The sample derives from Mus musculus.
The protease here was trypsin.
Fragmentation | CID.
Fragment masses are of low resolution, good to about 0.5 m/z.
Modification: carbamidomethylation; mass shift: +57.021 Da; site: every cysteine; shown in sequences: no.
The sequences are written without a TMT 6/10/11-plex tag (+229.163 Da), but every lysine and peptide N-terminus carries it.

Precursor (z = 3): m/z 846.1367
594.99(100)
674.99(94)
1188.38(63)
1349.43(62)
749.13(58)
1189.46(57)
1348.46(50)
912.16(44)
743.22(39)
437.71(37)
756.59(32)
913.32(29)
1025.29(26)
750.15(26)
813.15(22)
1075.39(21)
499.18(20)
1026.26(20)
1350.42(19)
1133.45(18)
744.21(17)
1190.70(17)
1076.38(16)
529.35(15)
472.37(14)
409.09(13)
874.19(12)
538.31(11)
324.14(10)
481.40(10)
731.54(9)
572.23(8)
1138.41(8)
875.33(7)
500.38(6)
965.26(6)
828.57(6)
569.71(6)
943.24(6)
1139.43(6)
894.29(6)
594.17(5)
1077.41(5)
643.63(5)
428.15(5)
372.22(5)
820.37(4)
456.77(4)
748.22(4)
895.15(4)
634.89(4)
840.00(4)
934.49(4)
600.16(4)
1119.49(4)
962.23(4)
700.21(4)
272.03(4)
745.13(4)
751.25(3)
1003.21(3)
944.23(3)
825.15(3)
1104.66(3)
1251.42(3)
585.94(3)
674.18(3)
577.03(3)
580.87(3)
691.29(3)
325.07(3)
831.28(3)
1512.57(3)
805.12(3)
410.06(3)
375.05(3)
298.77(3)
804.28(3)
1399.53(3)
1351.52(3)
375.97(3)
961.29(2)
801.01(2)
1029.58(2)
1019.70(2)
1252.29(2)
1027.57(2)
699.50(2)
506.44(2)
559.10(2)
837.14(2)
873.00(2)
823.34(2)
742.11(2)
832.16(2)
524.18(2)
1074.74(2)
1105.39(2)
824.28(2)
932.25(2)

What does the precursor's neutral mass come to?
Computed: 2535.388 Da. Method: (m/z − 1.00728) × 3.

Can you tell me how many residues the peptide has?
Length: 20 residues.

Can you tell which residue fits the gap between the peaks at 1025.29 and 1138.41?
They sit 113.12 apart, and that matches leucine or isoleucine (L/I) (residue mass 113.08).

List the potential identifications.
VVAPFMSNIPLLLYPQDHPR
Match confidence: confident, 99%

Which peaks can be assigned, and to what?
272.03 is y2; 409.09 is y3; 428.15 is b2; 437.71 is b6++; 499.18 is b3; 538.31 is b8++; 674.99 is y11++; 731.54 is y12++; 743.22 is b5; 744.21 is b5 M+1; 749.13 is y6; 750.15 is y6 M+1; 756.59 is b12++; 813.15 is b13++; 874.19 is b6; 875.33 is b6 M+1; 912.16 is y7; 913.32 is y7 M+1; 961.29 is b7; 1025.29 is y8; 1026.26 is y8 M+1; 1075.39 is b8; 1076.38 is b8 M+1; 1133.45 is b18++; 1138.41 is y9; 1139.43 is y9 M+1; 1188.38 is b9; 1189.46 is b9 M+1; 1251.42 is y10; 1252.29 is y10 M+1; 1348.46 is y11

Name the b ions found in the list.
b2, b3, b5, b6, b7, b8, b9, b12, b13 and b18.

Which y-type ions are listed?
y2, y3, y6, y7, y8, y9, y10, y11 and y12.

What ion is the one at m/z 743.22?
m/z: 743.22 | Ion: b5 | Description: the first 5 residues (VVAPF), charge 1+

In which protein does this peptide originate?
Prosaposin (Psap, Q61207), residues 166 to 185.